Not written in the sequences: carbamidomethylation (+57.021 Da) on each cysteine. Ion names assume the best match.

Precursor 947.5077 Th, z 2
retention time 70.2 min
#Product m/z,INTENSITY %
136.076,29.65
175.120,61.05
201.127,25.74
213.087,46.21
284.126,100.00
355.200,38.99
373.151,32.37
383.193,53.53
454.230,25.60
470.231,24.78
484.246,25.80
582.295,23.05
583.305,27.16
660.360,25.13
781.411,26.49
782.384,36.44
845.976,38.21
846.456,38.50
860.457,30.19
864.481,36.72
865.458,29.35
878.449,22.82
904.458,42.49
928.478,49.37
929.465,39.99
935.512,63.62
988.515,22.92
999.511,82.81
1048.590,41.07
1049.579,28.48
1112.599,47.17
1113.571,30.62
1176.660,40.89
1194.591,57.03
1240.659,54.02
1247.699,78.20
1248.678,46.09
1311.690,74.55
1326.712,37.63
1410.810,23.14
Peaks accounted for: {"y1 +R": 175.120, "y6": 781.411, "y7 +F": 928.478, "y8 +A": 999.511, "y9 +L": 1112.599, "y10 +Q": 1240.659, "y11 +A": 1311.690, "b2 +LS": 201.127, "b5 +PDA": 484.246, "b6 +V": 583.305, "y7-CH4SO": 864.481, "y8-CH4SO": 935.512, "y10-CH4SO": 1176.660, "y11-CH4SO": 1247.699, "b9-NH3": 878.449, "internal-PDA": 284.126, "internal-PDAV": 383.193, "internal-PDAVA": 454.230, "internal-PDAVAQ": 582.295}
Proposed peptide: LSPDAVAQLAFQM[Oxidation]AFLR, 99%
Elemental formula: C86H136N22O24S | Theoretical neutral mass: 1892.9819 Da | Cleavages seen: 9 of 16 | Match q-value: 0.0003 | Source protein: Carnitine O-palmitoyltransferase 2, mitochondrial (CPT2, P23786) | Location: 461-477 | Residues whose order the peaks leave open: L1-S2, P3-A5, Q12-L16

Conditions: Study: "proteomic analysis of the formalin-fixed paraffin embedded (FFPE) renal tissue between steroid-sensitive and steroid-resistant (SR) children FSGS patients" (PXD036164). Biological source: Homo sapiens. Sample details: material: kidney biopsy, formalin-fixed paraffin-embedded; clinical group: focal segmental glomerulosclerosis (children). Protein digestion was performed with trypsin. Recorded with HCD fragmentation (instrument: Q Exactive HF).